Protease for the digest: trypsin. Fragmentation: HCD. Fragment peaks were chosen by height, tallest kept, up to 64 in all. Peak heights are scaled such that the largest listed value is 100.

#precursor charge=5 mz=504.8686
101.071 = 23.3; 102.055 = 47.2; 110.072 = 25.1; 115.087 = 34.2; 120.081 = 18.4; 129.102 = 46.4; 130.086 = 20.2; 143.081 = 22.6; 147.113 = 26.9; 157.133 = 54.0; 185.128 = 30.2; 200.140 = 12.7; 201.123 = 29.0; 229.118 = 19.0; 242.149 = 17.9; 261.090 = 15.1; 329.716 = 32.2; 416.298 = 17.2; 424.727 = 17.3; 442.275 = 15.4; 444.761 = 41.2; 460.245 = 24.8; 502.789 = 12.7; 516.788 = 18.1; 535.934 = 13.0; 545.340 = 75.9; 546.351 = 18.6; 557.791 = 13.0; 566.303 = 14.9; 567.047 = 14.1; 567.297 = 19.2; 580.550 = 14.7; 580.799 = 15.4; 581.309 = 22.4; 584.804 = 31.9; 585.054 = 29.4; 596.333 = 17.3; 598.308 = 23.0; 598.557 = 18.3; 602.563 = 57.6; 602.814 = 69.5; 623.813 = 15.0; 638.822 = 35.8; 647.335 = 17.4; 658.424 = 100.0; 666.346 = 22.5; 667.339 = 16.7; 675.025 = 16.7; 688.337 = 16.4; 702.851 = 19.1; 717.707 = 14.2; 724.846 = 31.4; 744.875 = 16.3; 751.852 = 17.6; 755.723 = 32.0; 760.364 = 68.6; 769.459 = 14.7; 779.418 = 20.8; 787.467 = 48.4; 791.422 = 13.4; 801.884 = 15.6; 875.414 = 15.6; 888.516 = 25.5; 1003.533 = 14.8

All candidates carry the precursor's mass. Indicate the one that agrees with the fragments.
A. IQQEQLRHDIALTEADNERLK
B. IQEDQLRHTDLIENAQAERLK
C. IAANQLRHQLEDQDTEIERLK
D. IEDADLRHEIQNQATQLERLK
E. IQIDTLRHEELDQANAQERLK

(C)
b and y ions matched: 5 for A, 4 for B, 18 for C, 5 for D and 4 for E.

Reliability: 99%
Assigned peaks:
imm(Q) 101.071
imm(E) 102.055
imm(H) 110.072
internal-AA-CO 115.087
y(1)-H2O+ 129.102
y(1)-NH3+ 130.086
internal-AA 143.081
y(1)+ 147.113
a(2)+ 157.133
b(2)+ 185.128
y(3)-NH3++ 200.140
internal-QL 242.149
y(5)++ 329.716
y(3)+ 416.298
y(7)++ 444.761
b(9)++ 516.788
y(4)+ 545.340
y(9)-NH3++ 557.791
y(9)++ 566.303
y(10)++ 623.813
y(5)+ 658.424
y(16)+++ 675.025
y(11)++ 688.337
y(17)+++ 717.707
y(12)++ 744.875
y(18)+++ 755.723
y(6)-H2O+ 769.459
y(6)+ 787.467
y(7)+ 888.516
y(8)+ 1003.533